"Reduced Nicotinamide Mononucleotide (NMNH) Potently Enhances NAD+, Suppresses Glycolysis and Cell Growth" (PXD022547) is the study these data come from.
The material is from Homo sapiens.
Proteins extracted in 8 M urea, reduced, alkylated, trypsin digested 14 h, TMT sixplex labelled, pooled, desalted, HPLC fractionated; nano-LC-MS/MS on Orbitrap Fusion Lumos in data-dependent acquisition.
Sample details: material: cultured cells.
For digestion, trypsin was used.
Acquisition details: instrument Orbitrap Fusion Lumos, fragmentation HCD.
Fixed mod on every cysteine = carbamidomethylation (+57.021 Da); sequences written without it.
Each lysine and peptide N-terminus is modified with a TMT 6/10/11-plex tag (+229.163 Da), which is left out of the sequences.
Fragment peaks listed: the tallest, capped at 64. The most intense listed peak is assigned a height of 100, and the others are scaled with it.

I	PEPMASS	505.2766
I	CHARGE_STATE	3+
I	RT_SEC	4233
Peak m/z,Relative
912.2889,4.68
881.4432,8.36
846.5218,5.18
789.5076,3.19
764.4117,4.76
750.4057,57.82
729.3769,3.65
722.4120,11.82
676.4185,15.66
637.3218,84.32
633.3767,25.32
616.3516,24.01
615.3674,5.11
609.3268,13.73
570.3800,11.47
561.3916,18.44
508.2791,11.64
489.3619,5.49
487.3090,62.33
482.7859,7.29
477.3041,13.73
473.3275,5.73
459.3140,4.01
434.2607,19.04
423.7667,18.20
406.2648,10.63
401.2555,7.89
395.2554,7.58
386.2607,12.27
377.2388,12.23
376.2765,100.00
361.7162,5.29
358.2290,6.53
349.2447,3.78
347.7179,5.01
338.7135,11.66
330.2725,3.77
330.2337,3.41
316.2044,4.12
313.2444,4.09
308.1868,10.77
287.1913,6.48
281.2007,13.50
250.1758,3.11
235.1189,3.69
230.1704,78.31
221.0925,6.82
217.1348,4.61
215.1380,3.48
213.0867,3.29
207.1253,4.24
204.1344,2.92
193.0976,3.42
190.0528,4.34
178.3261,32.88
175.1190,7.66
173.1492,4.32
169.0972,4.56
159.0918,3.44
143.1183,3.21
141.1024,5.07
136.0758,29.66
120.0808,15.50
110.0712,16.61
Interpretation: FMELMQEK
Match confidence: high
Monoisotopic mass: 1512.8086 Da; Matched intensity: 58%; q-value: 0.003; Observed mass: 1512.808 Da; Order not fixed by the main ion series: Q6-E7
Ion assignments:
376.28 → y(1)
637.32 → b(3)
230.17 → cleaved tag
487.31 → y(2)-H2O
750.41 → b(4)
633.38 → y(3)
616.35 → y(3)-NH3
120.08 → imm F
609.33 → a(3)
377.24 → b(1)
722.41 → a(4)
508.28 → b(2)
308.19 → y(3)-H2O^2
881.44 → b(5)
615.37 → y(3)-H2O
764.41 → y(4)
349.24 → a(1)